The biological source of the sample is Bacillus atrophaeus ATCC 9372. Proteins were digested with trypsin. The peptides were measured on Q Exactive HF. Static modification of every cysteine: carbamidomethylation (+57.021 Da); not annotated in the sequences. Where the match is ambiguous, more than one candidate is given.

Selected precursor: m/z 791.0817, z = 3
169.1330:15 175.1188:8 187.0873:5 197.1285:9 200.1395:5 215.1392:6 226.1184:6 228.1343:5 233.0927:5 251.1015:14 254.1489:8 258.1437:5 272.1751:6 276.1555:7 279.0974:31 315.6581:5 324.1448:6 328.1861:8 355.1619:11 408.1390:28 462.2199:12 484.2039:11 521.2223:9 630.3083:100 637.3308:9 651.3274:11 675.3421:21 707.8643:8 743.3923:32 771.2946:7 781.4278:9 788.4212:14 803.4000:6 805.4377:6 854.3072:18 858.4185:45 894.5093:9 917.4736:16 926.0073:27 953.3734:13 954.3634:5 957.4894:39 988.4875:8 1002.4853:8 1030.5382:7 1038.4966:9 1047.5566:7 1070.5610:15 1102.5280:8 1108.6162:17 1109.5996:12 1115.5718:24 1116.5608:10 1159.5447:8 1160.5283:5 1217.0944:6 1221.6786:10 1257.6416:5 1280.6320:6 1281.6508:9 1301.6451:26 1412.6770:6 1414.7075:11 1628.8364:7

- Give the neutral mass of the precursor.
  The expression (m/z − 1.00728) × 3 evaluates to 2370.223 Da.

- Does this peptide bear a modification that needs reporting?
  No reportable modification.

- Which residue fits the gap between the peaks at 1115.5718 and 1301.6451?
  Here the gap is 186.0733, a match for tryptophan (W) with its residue mass of 186.0793.

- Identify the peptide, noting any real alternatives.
  YDELPVRELWLVDIPAGEEK, 99%

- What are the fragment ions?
  169.13 -> int PV-28, 197.13 -> int PV, 226.12 -> int PAG, 251.10 -> a2, 258.14 -> y2-18, 276.16 -> y2, 279.10 -> b2, 315.66 -> y6^2, 328.19 -> int LVD, 355.16 -> int PAGE, 408.14 -> b3, 462.22 -> y4, 484.20 -> int PAGEE, 521.22 -> b4, 630.31 -> y6, 651.33 -> b10^2, 707.86 -> b11^2, 743.39 -> y7, 858.42 -> y8, 926.01 -> y16^2, 957.49 -> y9, 1002.49 -> b8, 1070.56 -> y10, 1115.57 -> b9, 1301.65 -> b10, 1628.84 -> b13

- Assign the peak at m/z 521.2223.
  The peak at m/z 521.2223 is b4: the first 4 residues (YDEL), charge 1+.